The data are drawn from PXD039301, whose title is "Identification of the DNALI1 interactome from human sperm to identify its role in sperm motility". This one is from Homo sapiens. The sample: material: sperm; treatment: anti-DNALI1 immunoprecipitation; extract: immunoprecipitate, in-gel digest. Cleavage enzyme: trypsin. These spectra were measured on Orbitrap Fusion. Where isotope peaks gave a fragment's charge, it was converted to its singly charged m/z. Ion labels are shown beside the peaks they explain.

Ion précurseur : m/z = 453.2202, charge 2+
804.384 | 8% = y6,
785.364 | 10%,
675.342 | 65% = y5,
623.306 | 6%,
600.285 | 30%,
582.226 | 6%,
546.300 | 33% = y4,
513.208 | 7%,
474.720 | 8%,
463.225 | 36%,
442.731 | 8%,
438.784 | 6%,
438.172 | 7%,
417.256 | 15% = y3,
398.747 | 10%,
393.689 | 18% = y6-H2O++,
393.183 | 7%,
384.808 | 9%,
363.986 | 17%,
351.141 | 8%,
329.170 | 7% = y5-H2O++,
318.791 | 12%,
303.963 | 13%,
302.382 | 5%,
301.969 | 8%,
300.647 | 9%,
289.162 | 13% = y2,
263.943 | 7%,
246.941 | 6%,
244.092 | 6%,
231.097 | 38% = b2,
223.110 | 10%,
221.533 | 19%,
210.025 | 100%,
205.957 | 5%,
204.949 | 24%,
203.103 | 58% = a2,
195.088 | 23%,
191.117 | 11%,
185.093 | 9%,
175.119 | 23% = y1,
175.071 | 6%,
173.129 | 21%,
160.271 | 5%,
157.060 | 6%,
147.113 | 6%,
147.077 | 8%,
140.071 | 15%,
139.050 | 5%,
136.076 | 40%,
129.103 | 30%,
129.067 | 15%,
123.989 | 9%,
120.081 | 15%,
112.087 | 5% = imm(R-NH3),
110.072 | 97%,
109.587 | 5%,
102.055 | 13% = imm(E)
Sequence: TEEEKNR - 99%
Modified residues: none
Monoisotopic mass: 904.4250 Da
Error: +0.9 ppm
Bond coverage: 6 of 6
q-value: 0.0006
Measured neutral mass: 904.426 Da
Termini: one end was not made by the enzyme